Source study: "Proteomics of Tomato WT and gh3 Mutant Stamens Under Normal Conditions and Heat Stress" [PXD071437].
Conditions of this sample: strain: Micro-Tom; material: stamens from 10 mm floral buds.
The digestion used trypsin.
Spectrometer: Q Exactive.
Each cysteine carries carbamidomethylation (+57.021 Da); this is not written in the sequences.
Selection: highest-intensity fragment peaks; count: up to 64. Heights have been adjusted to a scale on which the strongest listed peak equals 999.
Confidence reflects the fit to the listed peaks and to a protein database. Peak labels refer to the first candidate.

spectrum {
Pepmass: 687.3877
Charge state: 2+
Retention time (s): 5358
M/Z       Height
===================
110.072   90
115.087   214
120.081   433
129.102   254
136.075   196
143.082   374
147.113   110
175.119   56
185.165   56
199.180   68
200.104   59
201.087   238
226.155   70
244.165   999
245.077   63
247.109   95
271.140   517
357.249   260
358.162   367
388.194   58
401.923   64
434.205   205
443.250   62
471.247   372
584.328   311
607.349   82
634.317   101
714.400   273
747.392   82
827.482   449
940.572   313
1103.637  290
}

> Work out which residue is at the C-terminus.
Lysine, written K.

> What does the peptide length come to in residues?
12 residues.

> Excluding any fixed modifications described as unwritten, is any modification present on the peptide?
None.

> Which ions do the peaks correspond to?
{"y1+": 147.113, "y2+": 244.165, "y3+": 357.249, "y6+": 714.400, "y7+": 827.482, "y8+": 940.572, "y9+": 1103.637, "b2+": 143.082, "b3+": 271.140, "b4+": 434.205, "y1-H2O+": 129.102, "y2-H2O+": 226.155, "y10-H2O++": 607.349, "a2+": 115.087, "int(AQ)": 200.104, "int(DE)": 245.077, "int(IDE)": 358.162, "int(LIDE)": 471.247, "imm. Y": 136.075}

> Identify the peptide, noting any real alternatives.
AAQYLIDEILPK (firm, 99%)